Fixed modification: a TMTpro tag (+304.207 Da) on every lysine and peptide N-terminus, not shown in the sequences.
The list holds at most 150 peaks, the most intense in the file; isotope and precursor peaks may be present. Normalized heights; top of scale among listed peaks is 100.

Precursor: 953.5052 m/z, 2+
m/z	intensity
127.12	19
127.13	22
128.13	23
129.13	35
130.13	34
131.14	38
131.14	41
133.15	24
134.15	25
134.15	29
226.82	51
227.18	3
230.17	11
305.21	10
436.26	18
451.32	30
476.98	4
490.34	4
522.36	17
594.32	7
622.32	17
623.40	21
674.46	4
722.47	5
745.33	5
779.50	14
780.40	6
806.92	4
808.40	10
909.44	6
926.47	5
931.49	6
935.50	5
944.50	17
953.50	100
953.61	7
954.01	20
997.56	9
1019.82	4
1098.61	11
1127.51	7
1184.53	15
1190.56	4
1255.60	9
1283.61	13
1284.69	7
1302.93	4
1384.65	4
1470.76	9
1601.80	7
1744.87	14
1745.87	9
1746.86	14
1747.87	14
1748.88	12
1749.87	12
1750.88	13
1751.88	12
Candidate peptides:
- MGEWTW[Dioxidation]GVTAK: highly likely, 90%
Monoisotopic mass: 1904.9952 Da | Bond coverage: 9 of 10 | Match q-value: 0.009 | Protein match: Major outer membrane protein (Bd0427, Q6MQN4) | Protein positions: 125-135 | Protein's organism: Bdellovibrio bacteriovorus | Neutral mass: 1904.996 Da
Fragment matches: 451.32 y1; 522.36 y2; 623.40 y3; 722.47 y4; 779.50 y5; 997.56 y6; 1098.61 y7; 1284.69 y8; 1470.76 y10; 436.26 b1; 622.32 b3; 808.40 b4; 909.44 b5; 1127.51 b6; 1184.53 b7; 1283.61 b8; 1384.65 b9; 594.32 a3; 780.40 a4; 944.50 prec-18^2+; 953.50 prec^2+; 305.21 tag ion; 127.12 reporter ion; 127.13 reporter ion; 128.13 reporter ion; 129.13 reporter ion; 130.13 reporter ion; 131.14 reporter ion; 131.14 reporter ion; 133.15 reporter ion; 134.15 reporter ion; 134.15 reporter ion; 954.01 prec^2+ isotope

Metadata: For digestion, trypsin was used. The instrument used was Orbitrap Fusion Lumos.